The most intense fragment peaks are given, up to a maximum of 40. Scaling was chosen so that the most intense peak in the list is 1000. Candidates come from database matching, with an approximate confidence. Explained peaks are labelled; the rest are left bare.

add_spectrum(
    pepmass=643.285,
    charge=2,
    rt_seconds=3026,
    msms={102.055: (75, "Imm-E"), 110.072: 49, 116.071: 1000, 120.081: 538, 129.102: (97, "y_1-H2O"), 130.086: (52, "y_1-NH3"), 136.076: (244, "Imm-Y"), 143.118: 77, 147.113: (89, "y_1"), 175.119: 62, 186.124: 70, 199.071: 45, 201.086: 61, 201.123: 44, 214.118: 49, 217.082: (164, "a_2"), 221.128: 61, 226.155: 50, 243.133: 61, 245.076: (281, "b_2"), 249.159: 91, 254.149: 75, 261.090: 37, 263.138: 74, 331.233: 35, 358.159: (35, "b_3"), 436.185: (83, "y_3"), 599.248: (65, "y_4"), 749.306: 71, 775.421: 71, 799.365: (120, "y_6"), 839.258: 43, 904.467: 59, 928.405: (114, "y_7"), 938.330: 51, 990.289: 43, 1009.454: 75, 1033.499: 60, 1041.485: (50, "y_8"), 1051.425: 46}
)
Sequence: DEIESLYC[Carbamidomethyl]EK [99%]
Mods: carbamidomethylation on C8
Theoretical neutral mass: 1284.5544 Da
Cleavages seen: 6 of 9
Protein match: Serine/threonine-protein kinase N3 (PKN3, Q6P5Z2)
Position in protein: 599-608
Precursor neutral mass: 1284.555 Da
Order not shown by the fragments: D1-E2, S5-L6, C8-E9

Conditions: Organism: Homo sapiens. Allele-specific transcription factor binding at colorectal cancer risk SNPs was mapped by DNA pulldown of nuclear extracts from colorectal cancer cell lines with reference or alternate allele oligonucleotides, followed by quantitative proteomics. The design compares the two alleles of each SNP, with rs1800734 studied in most depth across three cell lines. Enzyme used for proteolysis: trypsin. Fragmentation technique: HCD.